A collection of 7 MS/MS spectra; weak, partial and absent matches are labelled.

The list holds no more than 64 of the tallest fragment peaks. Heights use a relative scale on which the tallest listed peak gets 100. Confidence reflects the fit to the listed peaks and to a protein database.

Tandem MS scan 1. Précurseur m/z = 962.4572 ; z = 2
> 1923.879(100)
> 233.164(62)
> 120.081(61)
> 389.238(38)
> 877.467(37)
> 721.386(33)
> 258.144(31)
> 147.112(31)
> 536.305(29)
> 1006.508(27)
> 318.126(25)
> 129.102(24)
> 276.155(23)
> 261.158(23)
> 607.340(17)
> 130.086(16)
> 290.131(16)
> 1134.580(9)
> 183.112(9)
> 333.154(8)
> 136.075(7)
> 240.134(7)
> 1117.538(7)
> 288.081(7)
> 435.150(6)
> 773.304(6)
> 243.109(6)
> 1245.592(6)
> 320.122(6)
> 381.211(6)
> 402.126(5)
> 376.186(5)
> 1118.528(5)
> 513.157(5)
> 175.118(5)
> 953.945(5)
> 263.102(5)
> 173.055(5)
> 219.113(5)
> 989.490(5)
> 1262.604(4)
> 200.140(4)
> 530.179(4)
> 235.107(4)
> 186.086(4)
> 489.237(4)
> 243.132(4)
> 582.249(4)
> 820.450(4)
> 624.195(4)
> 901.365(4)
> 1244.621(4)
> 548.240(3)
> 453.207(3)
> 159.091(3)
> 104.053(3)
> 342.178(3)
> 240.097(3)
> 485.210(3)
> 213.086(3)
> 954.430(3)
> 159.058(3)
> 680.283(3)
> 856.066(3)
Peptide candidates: {"LFDGDNQQEGVNAFLEK": "99%"}
Formula: C84H126N22O30 | Bond coverage: 13 of 16
Fragment assignments:
> 1923.879(100) "?"
> 233.164(62) "a2"
> 120.081(61) "immonium F"
> 389.238(38) "y3"
> 877.467(37) "y8"
> 721.386(33) "y6"
> 258.144(31) "y2-H2O"
> 147.112(31) "y1"
> 536.305(29) "y4"
> 1006.508(27) "y9"
> 318.126(25) "?"
> 129.102(24) "y1-H2O"
> 276.155(23) "y2"
> 261.158(23) "b2"
> 607.340(17) "y5"
> 130.086(16) "y1-NH3"
> 290.131(16) "?"
> 1134.580(9) "y10"
> 183.112(9) "?"
> 333.154(8) "internal NAF"
> 136.075(7) "?"
> 240.134(7) "?"
> 1117.538(7) "y10-NH3"
> 288.081(7) "internal DGD"
> 435.150(6) "internal FDGD"
> 773.304(6) "b7-NH3"
> 243.109(6) "internal NQ"
> 1245.592(6) "y11-NH3"
> 320.122(6) "internal FDG"
> 381.211(6) "?"
> 402.126(5) "internal DGDN"
> 376.186(5) "b3"
> 1118.528(5) "?"
> 513.157(5) "?"
> 175.118(5) "?"
> 953.945(5) "precursor-NH3++"
> 263.102(5) "internal FD"
> 173.055(5) "internal DG"
> 219.113(5) "internal AF"
> 989.490(5) "y9-NH3"
> 1262.604(4) "?"
> 200.140(4) "?"
> 530.179(4) "?"
> 235.107(4) "internal FD-CO"
> 186.086(4) "internal NA"
> 489.237(4) "?"
> 243.132(4) "internal LE"
> 582.249(4) "?"
> 820.450(4) "y7"
> 624.195(4) "?"
> 901.365(4) "b8-NH3"
> 1244.621(4) "y11-H2O"
> 548.240(3) "b5"
> 453.207(3) "?"
> 159.091(3) "?"
> 104.053(3) "?"
> 342.178(3) "internal GVNA"
> 240.097(3) "?"
> 485.210(3) "?"
> 213.086(3) "?"
> 954.430(3) "?"
> 159.058(3) "?"
> 680.283(3) "?"
> 856.066(3) "?"

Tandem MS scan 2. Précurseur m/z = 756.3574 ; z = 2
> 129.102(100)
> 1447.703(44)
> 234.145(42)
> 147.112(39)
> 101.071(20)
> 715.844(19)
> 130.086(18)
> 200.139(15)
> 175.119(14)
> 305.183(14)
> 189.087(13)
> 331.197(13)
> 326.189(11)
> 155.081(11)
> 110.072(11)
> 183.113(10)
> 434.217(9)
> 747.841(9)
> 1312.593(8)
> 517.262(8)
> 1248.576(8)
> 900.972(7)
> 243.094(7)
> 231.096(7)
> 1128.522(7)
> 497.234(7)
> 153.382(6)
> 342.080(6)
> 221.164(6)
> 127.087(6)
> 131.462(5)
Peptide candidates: {"KATEQELM(ox)MEASK": "50%", "KATEQELMM(ox)EASK": "35%"}
Same sequence; the site is what is uncertain.
Fragment assignments for the leading candidate:
> 129.102(100) "y1-H2O"
> 1447.703(44) "?"
> 234.145(42) "y2"
> 147.112(39) "y1"
> 101.071(20) "immonium Q"
> 715.844(19) "?"
> 130.086(18) "y1-NH3"
> 200.139(15) "b2"
> 175.119(14) "?"
> 305.183(14) "y3"
> 189.087(13) "?"
> 331.197(13) "?"
> 326.189(11) "?"
> 155.081(11) "?"
> 110.072(11) "?"
> 183.113(10) "b2-NH3"
> 434.217(9) "y4"
> 747.841(9) "precursor-NH3++"
> 1312.593(8) "y11"
> 517.262(8) "?"
> 1248.576(8) "y11-CH4SO"
> 900.972(7) "?"
> 243.094(7) "?"
> 231.096(7) "?"
> 1128.522(7) "?"
> 497.234(7) "?"
> 153.382(6) "?"
> 342.080(6) "?"
> 221.164(6) "?"
> 127.087(6) "?"
> 131.462(5) "?"

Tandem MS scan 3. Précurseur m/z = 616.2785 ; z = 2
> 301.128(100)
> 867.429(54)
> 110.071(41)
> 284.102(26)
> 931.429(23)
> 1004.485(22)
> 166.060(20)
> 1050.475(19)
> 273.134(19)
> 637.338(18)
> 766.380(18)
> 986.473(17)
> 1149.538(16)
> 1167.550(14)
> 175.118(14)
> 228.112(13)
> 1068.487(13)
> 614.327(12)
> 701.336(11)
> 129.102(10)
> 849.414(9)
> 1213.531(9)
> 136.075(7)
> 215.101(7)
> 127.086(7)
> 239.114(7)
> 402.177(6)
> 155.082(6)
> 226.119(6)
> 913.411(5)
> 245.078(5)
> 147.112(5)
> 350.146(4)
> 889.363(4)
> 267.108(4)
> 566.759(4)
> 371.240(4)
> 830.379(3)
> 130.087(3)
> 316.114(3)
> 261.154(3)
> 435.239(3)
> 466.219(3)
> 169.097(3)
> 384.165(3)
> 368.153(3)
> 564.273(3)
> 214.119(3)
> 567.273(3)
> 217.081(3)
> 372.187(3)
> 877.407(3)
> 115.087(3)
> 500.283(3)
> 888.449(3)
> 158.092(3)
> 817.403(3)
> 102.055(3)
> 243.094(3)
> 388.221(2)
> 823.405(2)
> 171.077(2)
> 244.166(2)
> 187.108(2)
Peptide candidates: {"YHTEHEM(ox)LR": "99%"}
Formula: C52H78N16O17S | Bond coverage: 7 of 8
Fragment assignments:
> 301.128(100) "b2"
> 867.429(54) "y7-CH4SO"
> 110.071(41) "immonium H"
> 284.102(26) "?"
> 931.429(23) "y7"
> 1004.485(22) "y8-CH4SO"
> 166.060(20) "?"
> 1050.475(19) "y8-H2O"
> 273.134(19) "a2"
> 637.338(18) "y5-CH4SO"
> 766.380(18) "y6-CH4SO"
> 986.473(17) "?"
> 1149.538(16) "?"
> 1167.550(14) "?"
> 175.118(14) "y1"
> 228.112(13) "?"
> 1068.487(13) "y8"
> 614.327(12) "?"
> 701.336(11) "y5"
> 129.102(10) "?"
> 849.414(9) "?"
> 1213.531(9) "?"
> 136.075(7) "immonium Y"
> 215.101(7) "?"
> 127.086(7) "?"
> 239.114(7) "internal HT"
> 402.177(6) "b3"
> 155.082(6) "?"
> 226.119(6) "?"
> 913.411(5) "y7-H2O"
> 245.078(5) "?"
> 147.112(5) "?"
> 350.146(4) "internal HTE-H2O"
> 889.363(4) "?"
> 267.108(4) "internal EH"
> 566.759(4) "?"
> 371.240(4) "y3-CH4SO"
> 830.379(3) "y6"
> 130.087(3) "?"
> 316.114(3) "?"
> 261.154(3) "?"
> 435.239(3) "y3"
> 466.219(3) "y7++"
> 169.097(3) "?"
> 384.165(3) "b3-H2O"
> 368.153(3) "internal HTE"
> 564.273(3) "y4"
> 214.119(3) "?"
> 567.273(3) "?"
> 217.081(3) "?"
> 372.187(3) "?"
> 877.407(3) "?"
> 115.087(3) "?"
> 500.283(3) "y4-CH4SO"
> 888.449(3) "?"
> 158.092(3) "y1-NH3"
> 817.403(3) "?"
> 102.055(3) "immonium E"
> 243.094(3) "?"
> 388.221(2) "?"
> 823.405(2) "?"
> 171.077(2) "?"
> 244.166(2) "?"
> 187.108(2) "?"

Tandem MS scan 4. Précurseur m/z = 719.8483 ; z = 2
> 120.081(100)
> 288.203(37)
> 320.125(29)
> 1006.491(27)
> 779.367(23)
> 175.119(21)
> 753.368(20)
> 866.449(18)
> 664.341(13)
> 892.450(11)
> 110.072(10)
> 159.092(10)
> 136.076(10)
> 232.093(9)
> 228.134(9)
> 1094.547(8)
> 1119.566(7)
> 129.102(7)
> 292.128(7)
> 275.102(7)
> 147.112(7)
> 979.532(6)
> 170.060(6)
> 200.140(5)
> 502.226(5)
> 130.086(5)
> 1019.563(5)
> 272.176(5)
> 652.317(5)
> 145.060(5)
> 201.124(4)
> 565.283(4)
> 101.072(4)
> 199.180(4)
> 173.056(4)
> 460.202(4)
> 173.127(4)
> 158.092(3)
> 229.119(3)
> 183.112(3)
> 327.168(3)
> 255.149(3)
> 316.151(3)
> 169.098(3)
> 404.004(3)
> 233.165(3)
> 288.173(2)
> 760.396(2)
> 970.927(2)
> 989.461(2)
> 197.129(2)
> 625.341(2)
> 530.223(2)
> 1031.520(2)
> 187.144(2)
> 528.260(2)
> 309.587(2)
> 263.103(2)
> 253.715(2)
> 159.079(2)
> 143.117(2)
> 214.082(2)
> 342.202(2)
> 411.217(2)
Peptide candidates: {"DGFINIDFNDIR": "99%"}
Formula: C64H95N17O21 | Bond coverage: 8 of 11
Fragment assignments:
> 120.081(100) "immonium F"
> 288.203(37) "y2"
> 320.125(29) "b3"
> 1006.491(27) "y8"
> 779.367(23) "y6"
> 175.119(21) "y1"
> 753.368(20) "?"
> 866.449(18) "?"
> 664.341(13) "y5"
> 892.450(11) "y7"
> 110.072(10) "?"
> 159.092(10) "?"
> 136.076(10) "?"
> 232.093(9) "?"
> 228.134(9) "internal IN"
> 1094.547(8) "?"
> 1119.566(7) "?"
> 129.102(7) "?"
> 292.128(7) "a3"
> 275.102(7) "?"
> 147.112(7) "?"
> 979.532(6) "?"
> 170.060(6) "?"
> 200.140(5) "internal IN-CO"
> 502.226(5) "?"
> 130.086(5) "?"
> 1019.563(5) "?"
> 272.176(5) "?"
> 652.317(5) "?"
> 145.060(5) "a2"
> 201.124(4) "internal ID-CO"
> 565.283(4) "?"
> 101.072(4) "?"
> 199.180(4) "?"
> 173.056(4) "b2"
> 460.202(4) "?"
> 173.127(4) "?"
> 158.092(3) "y1-NH3"
> 229.119(3) "internal ID"
> 183.112(3) "?"
> 327.168(3) "?"
> 255.149(3) "?"
> 316.151(3) "?"
> 169.098(3) "?"
> 404.004(3) "?"
> 233.165(3) "?"
> 288.173(2) "?"
> 760.396(2) "?"
> 970.927(2) "?"
> 989.461(2) "y8-NH3"
> 197.129(2) "?"
> 625.341(2) "?"
> 530.223(2) "b5-NH3"
> 1031.520(2) "?"
> 187.144(2) "?"
> 528.260(2) "?"
> 309.587(2) "?"
> 263.103(2) "internal DF"
> 253.715(2) "?"
> 159.079(2) "?"
> 143.117(2) "?"
> 214.082(2) "?"
> 342.202(2) "?"
> 411.217(2) "?"

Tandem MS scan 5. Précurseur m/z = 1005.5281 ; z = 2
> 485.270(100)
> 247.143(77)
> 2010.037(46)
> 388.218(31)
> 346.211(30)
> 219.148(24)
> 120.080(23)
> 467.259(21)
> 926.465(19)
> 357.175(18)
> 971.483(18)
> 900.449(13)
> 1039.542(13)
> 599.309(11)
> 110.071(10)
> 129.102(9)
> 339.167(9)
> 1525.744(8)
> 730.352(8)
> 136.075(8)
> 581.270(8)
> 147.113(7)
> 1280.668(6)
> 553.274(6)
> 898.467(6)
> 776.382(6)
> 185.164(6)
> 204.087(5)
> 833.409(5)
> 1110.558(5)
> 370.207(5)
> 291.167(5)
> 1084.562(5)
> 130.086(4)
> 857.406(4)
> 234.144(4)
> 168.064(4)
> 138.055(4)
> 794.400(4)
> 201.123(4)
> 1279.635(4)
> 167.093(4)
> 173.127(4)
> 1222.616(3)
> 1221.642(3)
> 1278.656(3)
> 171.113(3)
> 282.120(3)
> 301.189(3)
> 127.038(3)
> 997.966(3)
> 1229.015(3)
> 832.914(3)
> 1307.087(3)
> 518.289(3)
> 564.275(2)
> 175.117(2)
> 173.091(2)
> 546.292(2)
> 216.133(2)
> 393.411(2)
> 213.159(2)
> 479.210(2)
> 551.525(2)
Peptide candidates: {"VFVLGESGHIAGIMNPPGSK": "99%"}
Formula: C90H144N24O26S | Bond coverage: 15 of 19
Fragment assignments:
> 485.270(100) "y5"
> 247.143(77) "b2"
> 2010.037(46) "precursor"
> 388.218(31) "y4"
> 346.211(30) "b3"
> 219.148(24) "a2"
> 120.080(23) "immonium F"
> 467.259(21) "y5-H2O"
> 926.465(19) "b9"
> 357.175(18) "?"
> 971.483(18) "y10"
> 900.449(13) "y9"
> 1039.542(13) "b10"
> 599.309(11) "y6"
> 110.071(10) "immonium H"
> 129.102(9) "y1-H2O"
> 339.167(9) "internal PPGS"
> 1525.744(8) "?"
> 730.352(8) "y7"
> 136.075(8) "?"
> 581.270(8) "?"
> 147.113(7) "y1"
> 1280.668(6) "?"
> 553.274(6) "?"
> 898.467(6) "?"
> 776.382(6) "y16++"
> 185.164(6) "internal VL-CO"
> 204.087(5) "?"
> 833.409(5) "y17++ isotope"
> 1110.558(5) "?"
> 370.207(5) "y4-H2O"
> 291.167(5) "y3"
> 1084.562(5) "y11"
> 130.086(4) "y1-NH3"
> 857.406(4) "?"
> 234.144(4) "y2"
> 168.064(4) "?"
> 138.055(4) "?"
> 794.400(4) "?"
> 201.123(4) "?"
> 1279.635(4) "?"
> 167.093(4) "?"
> 173.127(4) "?"
> 1222.616(3) "?"
> 1221.642(3) "y12"
> 1278.656(3) "y13"
> 171.113(3) "internal LG"
> 282.120(3) "internal SGH"
> 301.189(3) "?"
> 127.038(3) "?"
> 997.966(3) "?"
> 1229.015(3) "?"
> 832.914(3) "y17++"
> 1307.087(3) "?"
> 518.289(3) "?"
> 564.275(2) "?"
> 175.117(2) "?"
> 173.091(2) "?"
> 546.292(2) "?"
> 216.133(2) "y2-H2O"
> 393.411(2) "?"
> 213.159(2) "internal VL"
> 479.210(2) "?"
> 551.525(2) "?"

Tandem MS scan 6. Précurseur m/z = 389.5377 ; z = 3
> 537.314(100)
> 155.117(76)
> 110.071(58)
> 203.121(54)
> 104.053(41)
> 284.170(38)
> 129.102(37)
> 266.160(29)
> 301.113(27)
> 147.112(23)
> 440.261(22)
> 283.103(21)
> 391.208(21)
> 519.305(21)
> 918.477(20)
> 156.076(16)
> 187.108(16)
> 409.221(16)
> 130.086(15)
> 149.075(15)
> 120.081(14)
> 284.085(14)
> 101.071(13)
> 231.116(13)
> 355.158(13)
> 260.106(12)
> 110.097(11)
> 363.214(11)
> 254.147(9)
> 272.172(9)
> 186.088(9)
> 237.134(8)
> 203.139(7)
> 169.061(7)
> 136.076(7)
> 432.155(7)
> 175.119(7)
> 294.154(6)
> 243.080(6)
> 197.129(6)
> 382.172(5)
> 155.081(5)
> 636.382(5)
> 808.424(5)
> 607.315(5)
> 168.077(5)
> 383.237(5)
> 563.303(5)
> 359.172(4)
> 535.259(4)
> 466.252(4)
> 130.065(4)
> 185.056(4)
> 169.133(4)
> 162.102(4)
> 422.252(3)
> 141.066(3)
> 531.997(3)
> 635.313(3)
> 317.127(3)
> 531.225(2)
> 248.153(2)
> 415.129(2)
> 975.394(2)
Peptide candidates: {"VMQGDVPGVHK": "99%"}
Formula: C50H83N15O15S | Bond coverage: 8 of 10
Fragment assignments:
> 537.314(100) "y5"
> 155.117(76) "?"
> 110.071(58) "immonium H"
> 203.121(54) "a2"
> 104.053(41) "immonium M"
> 284.170(38) "y2"
> 129.102(37) "y1-H2O"
> 266.160(29) "y2-H2O"
> 301.113(27) "internal QGD"
> 147.112(23) "y1"
> 440.261(22) "y4"
> 283.103(21) "?"
> 391.208(21) "internal PGVH"
> 519.305(21) "?"
> 918.477(20) "y9-H2O"
> 156.076(16) "?"
> 187.108(16) "?"
> 409.221(16) "?"
> 130.086(15) "y1-NH3"
> 149.075(15) "?"
> 120.081(14) "?"
> 284.085(14) "?"
> 101.071(13) "immonium Q"
> 231.116(13) "b2"
> 355.158(13) "?"
> 260.106(12) "internal MQ"
> 110.097(11) "?"
> 363.214(11) "?"
> 254.147(9) "internal VPG"
> 272.172(9) "?"
> 186.088(9) "internal QG"
> 237.134(8) "internal VH"
> 203.139(7) "?"
> 169.061(7) "?"
> 136.076(7) "?"
> 432.155(7) "internal MQGD"
> 175.119(7) "?"
> 294.154(6) "internal GVH"
> 243.080(6) "?"
> 197.129(6) "internal VP"
> 382.172(5) "?"
> 155.081(5) "internal PG"
> 636.382(5) "y6"
> 808.424(5) "y8"
> 607.315(5) "?"
> 168.077(5) "?"
> 383.237(5) "y3"
> 563.303(5) "?"
> 359.172(4) "b3"
> 535.259(4) "?"
> 466.252(4) "?"
> 130.065(4) "?"
> 185.056(4) "?"
> 169.133(4) "internal VP-CO"
> 162.102(4) "?"
> 422.252(3) "y4-H2O"
> 141.066(3) "?"
> 531.997(3) "?"
> 635.313(3) "?"
> 317.127(3) "internal MQG"
> 531.225(2) "b5"
> 248.153(2) "?"
> 415.129(2) "?"
> 975.394(2) "?"

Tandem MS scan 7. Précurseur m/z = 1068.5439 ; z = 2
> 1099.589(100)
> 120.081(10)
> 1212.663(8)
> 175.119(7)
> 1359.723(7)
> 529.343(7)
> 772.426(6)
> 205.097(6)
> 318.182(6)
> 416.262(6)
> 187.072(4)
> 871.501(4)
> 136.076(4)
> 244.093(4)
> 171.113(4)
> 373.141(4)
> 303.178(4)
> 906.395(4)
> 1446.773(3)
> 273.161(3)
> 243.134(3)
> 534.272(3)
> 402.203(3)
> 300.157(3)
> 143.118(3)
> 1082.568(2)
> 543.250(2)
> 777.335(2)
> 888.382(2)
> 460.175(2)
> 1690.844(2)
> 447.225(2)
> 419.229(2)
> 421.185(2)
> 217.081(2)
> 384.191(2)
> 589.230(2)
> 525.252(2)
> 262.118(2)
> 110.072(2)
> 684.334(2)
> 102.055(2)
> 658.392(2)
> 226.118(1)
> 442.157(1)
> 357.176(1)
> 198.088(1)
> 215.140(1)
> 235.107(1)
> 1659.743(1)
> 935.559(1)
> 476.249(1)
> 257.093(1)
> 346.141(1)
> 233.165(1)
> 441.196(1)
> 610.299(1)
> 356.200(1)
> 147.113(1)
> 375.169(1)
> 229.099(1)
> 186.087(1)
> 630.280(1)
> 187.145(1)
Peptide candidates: {"FGLEGGESFIPMVNEIIQR": "99%"}
Formula: C96H150N24O29S | Bond coverage: 14 of 18
Fragment assignments:
> 1099.589(100) "y9"
> 120.081(10) "immonium F"
> 1212.663(8) "y10"
> 175.119(7) "y1"
> 1359.723(7) "y11"
> 529.343(7) "y4"
> 772.426(6) "y6"
> 205.097(6) "b2"
> 318.182(6) "b3"
> 416.262(6) "y3"
> 187.072(4) "internal EG"
> 871.501(4) "y7"
> 136.076(4) "?"
> 244.093(4) "internal NE"
> 171.113(4) "internal GL"
> 373.141(4) "?"
> 303.178(4) "y2"
> 906.395(4) "b9-H2O"
> 1446.773(3) "y12"
> 273.161(3) "?"
> 243.134(3) "internal LE"
> 534.272(3) "?"
> 402.203(3) "?"
> 300.157(3) "internal GLE"
> 143.118(3) "internal GL-CO"
> 1082.568(2) "y9-NH3"
> 543.250(2) "b6-H2O"
> 777.335(2) "b8"
> 888.382(2) "?"
> 460.175(2) "?"
> 1690.844(2) "?"
> 447.225(2) "b4"
> 419.229(2) "a4"
> 421.185(2) "?"
> 217.081(2) "internal ES"
> 384.191(2) "?"
> 589.230(2) "?"
> 525.252(2) "?"
> 262.118(2) "?"
> 110.072(2) "?"
> 684.334(2) "internal PMVNEI"
> 102.055(2) "immonium E"
> 658.392(2) "y5"
> 226.118(1) "?"
> 442.157(1) "?"
> 357.176(1) "internal NEI"
> 198.088(1) "?"
> 215.140(1) "internal LE-CO"
> 235.107(1) "internal SF"
> 1659.743(1) "?"
> 935.559(1) "?"
> 476.249(1) "?"
> 257.093(1) "?"
> 346.141(1) "?"
> 233.165(1) "?"
> 441.196(1) "?"
> 610.299(1) "?"
> 356.200(1) "?"
> 147.113(1) "?"
> 375.169(1) "?"
> 229.099(1) "internal PM"
> 186.087(1) "?"
> 630.280(1) "?"
> 187.145(1) "?"

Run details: The proteins underwent trypsin digestion. These spectra were measured on Q Exactive. Fragments with a clear isotope pattern were recalculated as singly charged ions.